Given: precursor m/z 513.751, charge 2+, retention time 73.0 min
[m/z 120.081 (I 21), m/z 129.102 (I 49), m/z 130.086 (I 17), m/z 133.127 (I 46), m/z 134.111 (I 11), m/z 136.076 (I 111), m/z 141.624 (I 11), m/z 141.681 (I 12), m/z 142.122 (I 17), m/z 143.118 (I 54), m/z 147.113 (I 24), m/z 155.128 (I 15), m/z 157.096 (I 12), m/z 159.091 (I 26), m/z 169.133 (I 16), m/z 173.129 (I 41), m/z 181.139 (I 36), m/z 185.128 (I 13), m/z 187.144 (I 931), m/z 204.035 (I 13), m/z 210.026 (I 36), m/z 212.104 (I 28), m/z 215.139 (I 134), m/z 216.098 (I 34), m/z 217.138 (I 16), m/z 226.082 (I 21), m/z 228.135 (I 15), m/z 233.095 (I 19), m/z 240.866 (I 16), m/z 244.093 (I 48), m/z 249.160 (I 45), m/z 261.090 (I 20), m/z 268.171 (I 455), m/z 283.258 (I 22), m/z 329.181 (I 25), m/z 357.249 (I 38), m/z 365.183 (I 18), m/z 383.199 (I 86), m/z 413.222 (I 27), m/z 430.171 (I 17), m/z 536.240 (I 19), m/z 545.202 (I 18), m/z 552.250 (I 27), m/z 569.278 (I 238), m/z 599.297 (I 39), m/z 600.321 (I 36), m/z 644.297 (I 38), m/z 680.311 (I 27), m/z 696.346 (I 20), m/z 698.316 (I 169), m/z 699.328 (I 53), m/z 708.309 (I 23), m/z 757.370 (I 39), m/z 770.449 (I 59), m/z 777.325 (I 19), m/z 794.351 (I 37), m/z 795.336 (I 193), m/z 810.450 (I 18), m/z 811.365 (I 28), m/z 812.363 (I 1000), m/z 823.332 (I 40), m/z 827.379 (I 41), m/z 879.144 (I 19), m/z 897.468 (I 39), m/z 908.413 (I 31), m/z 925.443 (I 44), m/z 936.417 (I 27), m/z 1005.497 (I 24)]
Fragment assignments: y1 181.139; y2 268.171; y3 383.199; y4 569.278; y5 698.316; y6 812.363; y7 925.443; b2 215.139; b3 329.181; b5 644.297; y3-18 365.183; y4-17 552.250; y5-18 680.311; y6-18 794.351; y6-17 795.336; y7-17 908.413; a2 187.144; internal NE-28 216.098; internal NE-18 226.082; internal LN 228.135; internal NE 244.093; internal NEW 430.171; internal NEWD 545.202; immonium W 159.091
Top hit: TLNEWDSR[+6.0201]
How sure: very strong
Calculated monoisotopic mass: 1025.4874 Da
Intensity explained: 74%
Cleavages seen: 7 of 7
Neutral mass: 1025.487 Da
Residues the ladder does not order: none

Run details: The sample comes from Homo sapiens. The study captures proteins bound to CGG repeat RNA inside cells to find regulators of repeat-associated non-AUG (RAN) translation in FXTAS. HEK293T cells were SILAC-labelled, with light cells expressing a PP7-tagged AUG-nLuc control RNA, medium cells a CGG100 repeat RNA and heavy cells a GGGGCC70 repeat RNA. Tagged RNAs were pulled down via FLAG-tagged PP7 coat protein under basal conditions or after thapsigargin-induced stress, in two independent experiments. Conditions of this sample: strain: HEK293T; material: cells; extract: FLAG pull-down of PP7-tagged RNA. Digestion protease: trypsin. Note that the data were acquired on Orbitrap Fusion with HCD fragmentation.